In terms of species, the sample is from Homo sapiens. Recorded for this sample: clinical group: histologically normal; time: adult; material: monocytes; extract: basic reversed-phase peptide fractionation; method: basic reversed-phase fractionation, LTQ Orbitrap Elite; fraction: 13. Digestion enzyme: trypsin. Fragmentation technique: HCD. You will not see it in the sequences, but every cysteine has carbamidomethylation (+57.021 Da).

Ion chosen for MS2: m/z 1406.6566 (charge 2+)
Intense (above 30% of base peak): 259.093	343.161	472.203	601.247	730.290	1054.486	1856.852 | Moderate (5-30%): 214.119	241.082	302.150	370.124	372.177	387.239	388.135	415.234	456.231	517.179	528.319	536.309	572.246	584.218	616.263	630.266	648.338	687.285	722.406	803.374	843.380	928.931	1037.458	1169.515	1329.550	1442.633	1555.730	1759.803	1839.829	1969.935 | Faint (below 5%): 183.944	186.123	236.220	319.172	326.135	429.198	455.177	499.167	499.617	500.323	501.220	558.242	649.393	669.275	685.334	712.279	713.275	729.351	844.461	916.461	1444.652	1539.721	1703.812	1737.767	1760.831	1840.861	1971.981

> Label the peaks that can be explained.
319.172 is y3 +SGR, 456.231 is y4 +H, 616.263 is y5 +C, 729.351 is y6 +L, 1054.486 is y9 +PNN, 1169.515 is y10 +D, 1329.550 is y11 +C, 1442.633 is y12 +L, 1555.730 is y13 +I, 1759.803 is y15 +GF, 1856.852 is y16 +P, 928.931 is y16++, 214.119 is b2 +[Carbamyl]-GI, 343.161 is b3 +E, 472.203 is b4 +E, 601.247 is b5 +E, 730.290 is b6 +E, 843.380 is b7 +I, 1969.935 is b17, 302.150 is y3-NH3, 1037.458 is y9-NH3, 1839.829 is y16-NH3, 712.279 is b6-H2O, 186.123 is a2, 241.082 is internal-EE-H2O, 259.093 is internal-EE, 370.124 is internal-EEE-H2O, 372.177 is internal-IEE, 388.135 is internal-EEE, 415.234 is internal-LPGF, 501.220 is internal-IEEE, 517.179 is internal-EEEE, 528.319 is internal-PGFIL

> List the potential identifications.
[Carbamyl]-GIEEEEILPGFILCDPNNLCHSGR (confidence 0.99)

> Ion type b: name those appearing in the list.
b2, b3, b4, b5, b6, b7 and b17.